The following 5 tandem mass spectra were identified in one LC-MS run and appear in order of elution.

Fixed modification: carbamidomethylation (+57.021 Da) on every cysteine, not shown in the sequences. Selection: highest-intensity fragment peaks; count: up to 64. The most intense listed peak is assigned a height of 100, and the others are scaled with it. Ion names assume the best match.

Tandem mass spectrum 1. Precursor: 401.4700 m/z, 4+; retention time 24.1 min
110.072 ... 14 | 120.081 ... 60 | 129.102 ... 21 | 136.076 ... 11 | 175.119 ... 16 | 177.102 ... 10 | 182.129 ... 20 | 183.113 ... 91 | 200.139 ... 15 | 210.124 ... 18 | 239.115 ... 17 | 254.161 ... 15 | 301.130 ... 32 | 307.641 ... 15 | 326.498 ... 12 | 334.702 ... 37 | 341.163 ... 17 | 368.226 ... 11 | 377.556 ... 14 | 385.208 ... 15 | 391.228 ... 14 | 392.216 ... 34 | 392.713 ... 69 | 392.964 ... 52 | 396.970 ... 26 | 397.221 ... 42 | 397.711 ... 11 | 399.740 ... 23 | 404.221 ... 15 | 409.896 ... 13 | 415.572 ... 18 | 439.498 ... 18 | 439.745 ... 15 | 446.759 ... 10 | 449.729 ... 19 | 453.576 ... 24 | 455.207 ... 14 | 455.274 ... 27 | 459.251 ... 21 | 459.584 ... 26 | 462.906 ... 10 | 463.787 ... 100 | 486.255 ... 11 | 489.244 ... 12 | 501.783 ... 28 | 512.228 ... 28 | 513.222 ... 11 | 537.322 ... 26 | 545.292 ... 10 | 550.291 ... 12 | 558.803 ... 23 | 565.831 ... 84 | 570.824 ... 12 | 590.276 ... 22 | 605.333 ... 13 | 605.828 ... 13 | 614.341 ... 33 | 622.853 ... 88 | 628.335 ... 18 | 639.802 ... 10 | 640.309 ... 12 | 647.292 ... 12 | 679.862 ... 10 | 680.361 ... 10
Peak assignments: 120.081 imm F, 129.102 y1-H2O, 200.139 a2, 210.124 b2-H2O, 254.161 int(PR), 341.163 b3-H2O, 377.556 y9(3+), 396.970 p-H2O(4+), 397.221 p-H2O(4+) M+1, 415.572 y10(3+), 455.207 b4-H2O, 455.274 y7-NH3(2+), 459.251 y11(3+), 459.584 y11(3+) M+1, 463.787 y7(2+), 486.255 b12(3+), 512.228 b5-H2O, 537.322 y8(2+), 565.831 y9(2+), 614.341 y10-NH3(2+), 622.853 y10(2+), 679.862 y11-NH3(2+), 680.361 y11-NH3(2+) M+1
Possible identities:
* QVMNGFQNRKPRK | 0.99
Mass error: -4.0 ppm
Protein's organism: Homo sapiens
Residues the ladder does not order: Q1-V2, Q7-R12

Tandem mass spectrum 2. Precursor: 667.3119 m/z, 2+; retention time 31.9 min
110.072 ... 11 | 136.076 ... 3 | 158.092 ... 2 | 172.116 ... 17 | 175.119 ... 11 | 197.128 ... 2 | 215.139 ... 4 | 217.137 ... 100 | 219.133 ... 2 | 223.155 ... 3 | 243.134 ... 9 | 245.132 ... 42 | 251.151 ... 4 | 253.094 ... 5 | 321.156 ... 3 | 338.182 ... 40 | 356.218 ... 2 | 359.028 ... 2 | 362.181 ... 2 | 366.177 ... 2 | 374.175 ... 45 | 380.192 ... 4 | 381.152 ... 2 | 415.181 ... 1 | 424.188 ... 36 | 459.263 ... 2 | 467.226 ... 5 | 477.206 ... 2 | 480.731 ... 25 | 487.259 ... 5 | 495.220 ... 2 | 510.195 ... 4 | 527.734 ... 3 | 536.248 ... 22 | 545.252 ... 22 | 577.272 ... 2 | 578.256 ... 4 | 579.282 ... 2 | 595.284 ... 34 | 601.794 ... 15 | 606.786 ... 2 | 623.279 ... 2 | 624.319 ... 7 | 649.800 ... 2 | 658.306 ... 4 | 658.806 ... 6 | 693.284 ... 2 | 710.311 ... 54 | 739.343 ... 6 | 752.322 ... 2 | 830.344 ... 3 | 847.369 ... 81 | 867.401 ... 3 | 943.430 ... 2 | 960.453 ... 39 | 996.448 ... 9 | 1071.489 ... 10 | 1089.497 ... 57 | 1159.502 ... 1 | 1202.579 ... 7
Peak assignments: 110.072 imm H, 136.076 imm Y, 158.092 y1-NH3, 175.119 y1, 215.139 int(IE-CO), 217.137 a2, 223.155 int(LH-CO), 243.134 int(IE), 245.132 b2, 251.151 int(LH), 253.094 int(HN[Deamidated]), 321.156 y2-NH3, 338.182 y2, 356.218 int(IEL), 362.181 int(ELH-H2O), 366.177 int(LHN[Deamidated]), 374.175 b3, 380.192 int(ELH), 381.152 int(HN[Deamidated]Q), 415.181 y6-H2O(2+), 424.188 y6(2+), 459.263 a4, 467.226 y3, 480.731 y7(2+), 487.259 b4, 495.220 int(ELHN[Deamidated]), 510.195 int(HN[Deamidated]QE), 536.248 y8-H2O(2+), 545.252 y8(2+), 577.272 y4-H2O, 578.256 y4-NH3, 595.284 y4, 601.794 y9(2+), 624.319 b5, 658.306 p-H2O(2+), 658.806 p-NH3(2+), 693.284 y5-NH3, 710.311 y5, 739.343 b6, 830.344 y6-NH3, 847.369 y6, 867.401 b7, 943.430 y7-NH3, 960.453 y7, 996.448 b8, 1071.489 y8-H2O, 1089.497 y8, 1159.502 b9, 1202.579 y9
Possible identities:
* MIELHN[Deamidated]QEYR | 0.99
Mass error: -3.0 ppm
Protein's organism: Homo sapiens
Residues the ladder does not order: none

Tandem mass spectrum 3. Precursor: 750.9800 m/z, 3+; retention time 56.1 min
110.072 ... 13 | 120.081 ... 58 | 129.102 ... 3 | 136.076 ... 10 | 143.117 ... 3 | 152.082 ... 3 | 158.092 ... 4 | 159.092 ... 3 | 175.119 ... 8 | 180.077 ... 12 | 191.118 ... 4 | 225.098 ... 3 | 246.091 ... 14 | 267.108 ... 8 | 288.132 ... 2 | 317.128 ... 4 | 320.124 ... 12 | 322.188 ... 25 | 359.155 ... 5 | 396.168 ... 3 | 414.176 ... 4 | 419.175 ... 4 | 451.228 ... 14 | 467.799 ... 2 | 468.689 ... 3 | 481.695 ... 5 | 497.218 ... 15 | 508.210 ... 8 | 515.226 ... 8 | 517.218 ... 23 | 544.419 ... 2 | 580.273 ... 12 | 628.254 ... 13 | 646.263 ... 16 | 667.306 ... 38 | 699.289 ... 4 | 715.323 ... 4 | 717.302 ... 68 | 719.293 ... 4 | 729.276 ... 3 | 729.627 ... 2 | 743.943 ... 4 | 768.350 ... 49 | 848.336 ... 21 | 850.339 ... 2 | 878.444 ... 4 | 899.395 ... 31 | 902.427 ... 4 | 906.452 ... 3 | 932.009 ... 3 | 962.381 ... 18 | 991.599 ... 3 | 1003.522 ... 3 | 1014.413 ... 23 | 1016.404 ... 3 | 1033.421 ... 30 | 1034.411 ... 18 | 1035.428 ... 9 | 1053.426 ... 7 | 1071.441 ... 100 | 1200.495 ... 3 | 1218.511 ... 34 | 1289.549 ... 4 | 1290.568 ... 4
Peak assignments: 110.072 imm H, 120.081 imm F, 152.082 a1, 158.092 y1-NH3, 175.119 y1, 180.077 b1, 246.091 int(MN), 267.108 b2, 317.128 int(AMN), 320.124 int(FGD), 322.188 y2, 359.155 b6(2+), 396.168 b3-H2O, 414.176 b3, 451.228 y3, 481.695 b8(2+), 497.218 b4-H2O, 508.210 b9-H2O(2+), 515.226 b4, 517.218 b9(2+), 580.273 y4, 628.254 b5-H2O, 646.263 b5, 667.306 y5, 699.289 b6-H2O, 717.302 b6, 768.350 y6, 848.336 b7, 899.395 y7, 962.381 b8, 1014.413 y8, 1016.404 b9-NH3, 1033.421 b9, 1053.426 y9-H2O, 1071.441 y9, 1200.495 y10-H2O, 1218.511 y10, 1289.549 y11
Possible identities:
* [Acetyl]-HSFTMAMNAFGDMTSEEFR | 0.99
Mass error: +0.1 ppm
Protein's organism: Homo sapiens
Residues the ladder does not order: none

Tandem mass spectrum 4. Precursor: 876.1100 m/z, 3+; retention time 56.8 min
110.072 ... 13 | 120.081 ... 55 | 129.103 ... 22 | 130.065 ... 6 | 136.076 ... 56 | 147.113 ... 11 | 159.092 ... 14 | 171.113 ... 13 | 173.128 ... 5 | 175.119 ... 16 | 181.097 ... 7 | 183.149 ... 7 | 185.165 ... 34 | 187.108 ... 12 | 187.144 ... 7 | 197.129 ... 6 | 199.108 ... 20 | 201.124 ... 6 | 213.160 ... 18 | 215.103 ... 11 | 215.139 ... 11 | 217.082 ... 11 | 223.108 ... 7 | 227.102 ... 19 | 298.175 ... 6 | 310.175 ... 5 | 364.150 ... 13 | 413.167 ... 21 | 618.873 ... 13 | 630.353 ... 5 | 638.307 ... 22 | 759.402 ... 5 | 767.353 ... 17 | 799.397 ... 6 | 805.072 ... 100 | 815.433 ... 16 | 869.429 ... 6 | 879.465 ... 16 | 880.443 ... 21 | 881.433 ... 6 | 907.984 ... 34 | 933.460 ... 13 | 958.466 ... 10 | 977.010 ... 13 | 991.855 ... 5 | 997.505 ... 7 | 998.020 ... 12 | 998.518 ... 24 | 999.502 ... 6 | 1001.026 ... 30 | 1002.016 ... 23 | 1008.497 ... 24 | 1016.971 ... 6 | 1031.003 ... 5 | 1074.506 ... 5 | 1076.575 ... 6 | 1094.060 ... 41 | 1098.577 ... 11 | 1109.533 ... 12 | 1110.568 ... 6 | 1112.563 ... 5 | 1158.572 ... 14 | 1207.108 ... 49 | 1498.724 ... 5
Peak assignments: 120.081 imm F, 159.092 imm W, 175.119 y1, 185.165 a2, 213.160 b2, 413.167 int(PEGE), 618.873 y11(2+), 805.072 y21(3+), 815.433 y14(2+), 879.465 y15(2+), 907.984 y16(2+), 1001.026 y17(2+), 1094.060 y19(2+), 1158.572 y20(2+), 1207.108 y21(2+)
Possible identities:
* IVPEGEWGQFMDALREPLPATLR via the M+1 peak | 0.90
Protein's organism: Homo sapiens
Residues the ladder does not order: I1-V2, G5-E6, F10-D12, A13-L22

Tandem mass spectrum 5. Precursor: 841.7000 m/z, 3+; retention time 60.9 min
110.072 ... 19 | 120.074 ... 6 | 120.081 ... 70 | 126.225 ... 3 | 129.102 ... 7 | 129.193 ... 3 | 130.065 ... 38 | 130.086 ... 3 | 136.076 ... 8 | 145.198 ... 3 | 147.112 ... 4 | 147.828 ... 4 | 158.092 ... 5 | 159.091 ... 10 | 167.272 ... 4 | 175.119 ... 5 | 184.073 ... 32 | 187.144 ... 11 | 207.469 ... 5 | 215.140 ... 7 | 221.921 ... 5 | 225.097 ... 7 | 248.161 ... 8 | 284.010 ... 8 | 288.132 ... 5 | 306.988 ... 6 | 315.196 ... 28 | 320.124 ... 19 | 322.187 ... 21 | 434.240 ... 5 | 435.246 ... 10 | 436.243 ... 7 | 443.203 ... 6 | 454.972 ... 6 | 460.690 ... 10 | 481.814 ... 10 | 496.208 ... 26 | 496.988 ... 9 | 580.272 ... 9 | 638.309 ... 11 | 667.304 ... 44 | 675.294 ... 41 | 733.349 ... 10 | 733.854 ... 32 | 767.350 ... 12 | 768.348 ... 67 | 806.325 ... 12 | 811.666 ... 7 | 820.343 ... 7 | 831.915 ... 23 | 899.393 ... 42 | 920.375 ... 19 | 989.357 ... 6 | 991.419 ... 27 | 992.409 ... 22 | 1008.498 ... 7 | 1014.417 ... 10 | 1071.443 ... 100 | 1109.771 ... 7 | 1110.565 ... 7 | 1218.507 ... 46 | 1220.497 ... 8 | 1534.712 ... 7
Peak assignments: 110.072 imm H, 120.081 imm F, 158.092 y1-NH3, 175.119 y1, 225.097 int(HS), 320.124 int(FGD), 322.187 y2, 580.272 y4, 667.304 y5, 768.348 y6, 899.393 y7, 920.375 b17-NH3(2+), 1014.417 y8, 1071.443 y9, 1218.507 y10
Possible identities:
* EGKHSFTMAMNAFGDMTSEEFR | 0.90
Mass error: +4.6 ppm
Protein's organism: Homo sapiens
Residues the ladder does not order: E1-A12

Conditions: The sample was sourced from Homo sapiens. The proteins had been digested by trypsin. Spectra were acquired by HCD fragmentation.